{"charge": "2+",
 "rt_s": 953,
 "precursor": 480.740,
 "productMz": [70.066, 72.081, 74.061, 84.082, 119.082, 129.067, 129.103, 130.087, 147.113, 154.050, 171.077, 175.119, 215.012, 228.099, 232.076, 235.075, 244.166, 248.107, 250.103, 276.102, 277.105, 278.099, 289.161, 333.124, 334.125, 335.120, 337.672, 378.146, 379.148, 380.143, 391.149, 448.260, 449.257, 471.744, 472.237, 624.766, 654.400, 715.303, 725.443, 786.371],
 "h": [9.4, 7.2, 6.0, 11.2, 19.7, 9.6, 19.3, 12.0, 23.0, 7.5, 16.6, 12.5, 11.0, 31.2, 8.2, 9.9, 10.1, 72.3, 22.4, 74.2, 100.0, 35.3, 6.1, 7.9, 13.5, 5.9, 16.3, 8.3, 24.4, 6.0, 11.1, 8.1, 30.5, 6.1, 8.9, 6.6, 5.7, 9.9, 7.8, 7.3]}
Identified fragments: y1 = 147.113; y1-H2O = 129.103; y1-NH3 = 130.087; Imm-K-NH3 = 84.082; b6 = 715.303; Imm-V = 72.081; precursor-H2O^2+ = 471.744
Ranking:
- NREEEGVK (prob. 90%)
Elemental formula: C38H65N13O16
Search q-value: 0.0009
Source protein: Contains domains for prephenate dehydrogenase and nucleoside-diphosphate-sugar epimerases (TyrA/WcaG, D7FTF3)
Position in protein: 58-65
Neutral mass: 959.465 Da

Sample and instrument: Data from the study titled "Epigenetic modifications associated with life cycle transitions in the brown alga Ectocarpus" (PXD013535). The sample derives from Ectocarpus siliculosus. Peptides were generated by digestion with trypsin. Spectra were recorded on Q Exactive HF-X using HCD fragmentation.